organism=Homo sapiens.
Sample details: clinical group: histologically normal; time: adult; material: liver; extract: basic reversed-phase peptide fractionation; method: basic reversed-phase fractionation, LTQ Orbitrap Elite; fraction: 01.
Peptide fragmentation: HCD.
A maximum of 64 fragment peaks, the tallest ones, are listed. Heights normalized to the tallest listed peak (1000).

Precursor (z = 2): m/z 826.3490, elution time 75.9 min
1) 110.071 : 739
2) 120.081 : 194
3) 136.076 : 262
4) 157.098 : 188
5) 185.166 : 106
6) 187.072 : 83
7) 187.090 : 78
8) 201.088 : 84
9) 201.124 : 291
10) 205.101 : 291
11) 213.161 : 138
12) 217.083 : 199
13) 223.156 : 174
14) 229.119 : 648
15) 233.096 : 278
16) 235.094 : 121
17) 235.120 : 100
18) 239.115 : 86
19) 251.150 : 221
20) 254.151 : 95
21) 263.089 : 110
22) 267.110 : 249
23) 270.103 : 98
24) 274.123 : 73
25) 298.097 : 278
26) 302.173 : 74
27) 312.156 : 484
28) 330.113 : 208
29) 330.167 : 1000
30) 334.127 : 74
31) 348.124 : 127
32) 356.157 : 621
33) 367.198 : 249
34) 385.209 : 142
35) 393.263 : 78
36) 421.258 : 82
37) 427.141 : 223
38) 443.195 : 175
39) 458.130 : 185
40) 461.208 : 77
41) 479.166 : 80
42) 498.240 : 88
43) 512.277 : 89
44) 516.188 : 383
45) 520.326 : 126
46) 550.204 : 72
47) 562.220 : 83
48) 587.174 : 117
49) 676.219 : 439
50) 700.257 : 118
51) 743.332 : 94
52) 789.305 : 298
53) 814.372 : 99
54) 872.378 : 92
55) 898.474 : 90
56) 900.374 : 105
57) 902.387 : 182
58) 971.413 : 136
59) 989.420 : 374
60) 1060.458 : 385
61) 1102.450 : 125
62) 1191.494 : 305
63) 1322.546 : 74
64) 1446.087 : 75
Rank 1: LDTMMASLLC(+57.02)C(+57.02)HEA
ID confidence: near certain, 99%
Other possibilities: -
Explained intensity: 74%
Backbone bonds with an ion: 10 of 13
Stretches of unproven order: L1-D2, H12-A14
Peak annotations: 330.17: b3, 110.07: imm H, 229.12: b2, 356.16: y3, 312.16: b3-H2O, 676.22: y5, 1060.46: y9, 516.19: y4, 989.42: y8, 1191.49: y10, 789.31: y6, 201.12: a2, 205.10: int(TM-CO), 233.10: int(TM), 298.10: int(C(+57.02)H), 267.11: int(HE), 427.14: int(C(+57.02)HE), 330.11: int(DTM-H2O), 217.08: int(DT), 458.13: int(C(+57.02)C(+57.02)H), 902.39: y7, 443.20: b4-H2O, 971.41: y8-H2O, 348.12: int(DTM), 235.09: int(MM-CO), 587.17: int(C(+57.02)C(+57.02)HE), 263.09: int(MM), 270.10: int(C(+57.02)H-CO), 239.12: int(HE-CO), 201.09: y2-H2O, 479.17: int(DTMM), 461.21: b4, 1322.55: y11, 334.13: int(MMA), 302.17: a3, 274.12: int(LC(+57.02))